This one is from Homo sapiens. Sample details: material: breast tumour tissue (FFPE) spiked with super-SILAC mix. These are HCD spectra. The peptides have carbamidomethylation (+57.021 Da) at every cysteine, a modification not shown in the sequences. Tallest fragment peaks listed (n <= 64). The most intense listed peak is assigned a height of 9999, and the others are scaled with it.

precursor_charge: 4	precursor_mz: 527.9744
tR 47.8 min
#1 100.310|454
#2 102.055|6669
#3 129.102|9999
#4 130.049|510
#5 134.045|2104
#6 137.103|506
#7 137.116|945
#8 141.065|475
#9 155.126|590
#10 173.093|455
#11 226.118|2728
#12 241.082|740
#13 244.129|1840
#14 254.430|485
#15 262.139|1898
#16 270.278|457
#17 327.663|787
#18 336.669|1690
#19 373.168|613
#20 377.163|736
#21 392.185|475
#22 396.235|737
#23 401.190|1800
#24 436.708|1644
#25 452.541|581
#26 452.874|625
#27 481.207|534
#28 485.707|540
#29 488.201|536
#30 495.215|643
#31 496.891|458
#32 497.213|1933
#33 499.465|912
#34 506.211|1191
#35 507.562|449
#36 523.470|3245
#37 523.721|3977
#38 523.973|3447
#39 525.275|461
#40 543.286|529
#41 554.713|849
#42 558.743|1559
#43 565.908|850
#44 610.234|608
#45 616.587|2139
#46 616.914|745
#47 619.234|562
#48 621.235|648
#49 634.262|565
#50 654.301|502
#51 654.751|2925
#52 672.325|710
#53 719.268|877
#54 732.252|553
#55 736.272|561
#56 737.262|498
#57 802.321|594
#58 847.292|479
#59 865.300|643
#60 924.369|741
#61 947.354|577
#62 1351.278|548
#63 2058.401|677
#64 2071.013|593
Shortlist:
- RKEEEEAEDKEDDEDKD, 99%
Modifications: none | Elemental formula: C82H129N23O42 | Bond coverage: 13 of 16 | Observed mass: 2107.868 Da | Residues whose order the peaks leave open: R1-E4
Labelled peaks: immonium E = 102.055; y1 = 134.045; y2-H2O = 244.129; y2 = 262.139; b5-H2O^2 = 327.663; b5^2 = 336.669; int EDK = 373.168; y3 = 377.163; b6-H2O^2 = 392.185; b3-H2O = 396.235; b6^2 = 401.190; b7^2 = 436.708; y4-H2O = 488.201; b12^3 = 496.891; y8^2 = 497.213; y4 = 506.211; precursor-H2O^4 = 523.470; precursor-NH3^4 = 523.721; precursor-NH3^4 isotope = 523.973; b4-H2O = 525.275; b4 = 543.286; y9^2 = 554.713; b9^2 = 558.743; y10-H2O^2 = 610.234; b15^3 = 616.587; y10^2 = 619.234; y5 = 621.235; y11^2 = 654.751; b5 = 672.325; y12^2 = 719.268; y6 = 736.272; y7-H2O = 847.292; y7 = 865.300; b15^2 = 924.369